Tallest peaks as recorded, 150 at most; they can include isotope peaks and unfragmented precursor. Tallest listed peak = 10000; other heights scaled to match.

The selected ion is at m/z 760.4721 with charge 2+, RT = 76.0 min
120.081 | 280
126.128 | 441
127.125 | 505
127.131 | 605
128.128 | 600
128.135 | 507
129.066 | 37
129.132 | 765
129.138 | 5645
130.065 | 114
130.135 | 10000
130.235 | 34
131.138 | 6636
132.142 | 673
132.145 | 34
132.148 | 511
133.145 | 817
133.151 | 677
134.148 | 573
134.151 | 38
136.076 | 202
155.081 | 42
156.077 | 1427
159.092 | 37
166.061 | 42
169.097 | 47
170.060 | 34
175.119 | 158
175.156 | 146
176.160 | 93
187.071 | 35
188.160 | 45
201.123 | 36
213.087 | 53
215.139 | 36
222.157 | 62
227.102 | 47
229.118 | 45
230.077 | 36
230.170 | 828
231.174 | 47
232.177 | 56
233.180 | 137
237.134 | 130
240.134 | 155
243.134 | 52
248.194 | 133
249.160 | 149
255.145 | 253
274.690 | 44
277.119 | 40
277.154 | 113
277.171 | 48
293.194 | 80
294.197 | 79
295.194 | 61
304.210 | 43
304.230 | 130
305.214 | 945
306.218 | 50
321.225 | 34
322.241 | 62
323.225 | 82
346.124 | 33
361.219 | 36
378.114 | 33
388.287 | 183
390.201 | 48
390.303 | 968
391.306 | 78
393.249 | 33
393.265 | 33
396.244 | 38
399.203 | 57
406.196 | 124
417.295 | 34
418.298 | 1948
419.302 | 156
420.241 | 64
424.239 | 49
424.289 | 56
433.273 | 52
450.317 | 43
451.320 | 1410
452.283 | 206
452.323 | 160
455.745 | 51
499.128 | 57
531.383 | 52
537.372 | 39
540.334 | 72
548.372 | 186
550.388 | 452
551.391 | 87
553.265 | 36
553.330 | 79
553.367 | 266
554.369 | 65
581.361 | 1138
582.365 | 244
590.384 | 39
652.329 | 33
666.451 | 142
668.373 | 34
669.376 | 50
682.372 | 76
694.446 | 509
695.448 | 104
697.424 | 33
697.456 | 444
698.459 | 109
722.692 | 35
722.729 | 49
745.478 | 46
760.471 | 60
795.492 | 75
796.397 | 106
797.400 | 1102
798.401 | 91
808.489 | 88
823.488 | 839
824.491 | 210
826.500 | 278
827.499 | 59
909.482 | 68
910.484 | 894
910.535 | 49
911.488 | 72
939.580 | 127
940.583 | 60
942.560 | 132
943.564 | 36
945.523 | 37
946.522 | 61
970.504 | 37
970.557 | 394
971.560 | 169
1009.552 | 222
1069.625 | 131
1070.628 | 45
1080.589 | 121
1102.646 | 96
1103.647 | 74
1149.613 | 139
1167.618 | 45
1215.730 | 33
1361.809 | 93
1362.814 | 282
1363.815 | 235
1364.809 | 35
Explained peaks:
y1+	451.320
y2+	550.388
y3+	697.456
y4+	826.500
y5+	939.580
y6+	1102.646
b1+	418.298
b2+	581.361
b3+	694.446
b4+	823.488
b5+	970.557
b6+	1069.625
y4-H2O+	808.489
a1+	390.303
a2+	553.367
a3+	666.451
a4+	795.492
a5+	942.560
parent++	760.471
internal IE-CO	215.139
internal IE	243.134
internal YI-CO	249.160
internal EF	277.119
internal YI	277.154
internal IEF	390.201
internal YIE	406.196
internal YIEF	553.265
immonium F	120.081
immonium Y	136.076
intact tag	305.214
reporter	126.128
reporter	127.125
reporter	127.131
reporter	128.128
reporter	128.135
reporter	129.132
reporter	129.138
reporter	130.135
reporter	131.138
reporter	132.142
reporter	132.145
reporter	132.148
reporter	133.145
reporter	133.151
reporter	134.148
reporter	134.151
intact tag 13C	306.218
a1+ 13C	391.306
b1+ 13C	419.302
y1+ 13C	452.323
y2+ 13C	551.391
a2+ 13C	554.369
b2+ 13C	582.365
b3+ 13C	695.448
y3+ 13C	698.459
b4+ 13C	824.491
y4+ 13C	827.499
y5+ 13C	940.583
a5+ 13C	943.564
b5+ 13C	971.560
b6+ 13C	1070.628
y6+ 13C	1103.647
Matches: {"(tmtpro)-LYIEFVK(tmtpro)": "high"}
Mods: a TMTpro tag on the N-terminus and a TMTpro tag on K7; Calculated monoisotopic mass: 1518.9307 Da; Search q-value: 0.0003; Observed mass: 1518.930 Da

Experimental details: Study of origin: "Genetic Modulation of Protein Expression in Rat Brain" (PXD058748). Taxonomy: Rattus norvegicus. Recorded for this sample: material: whole brain. Enzyme used for proteolysis: trypsin. The measurements used Orbitrap Fusion as the mass spectrometer and HCD for fragmentation.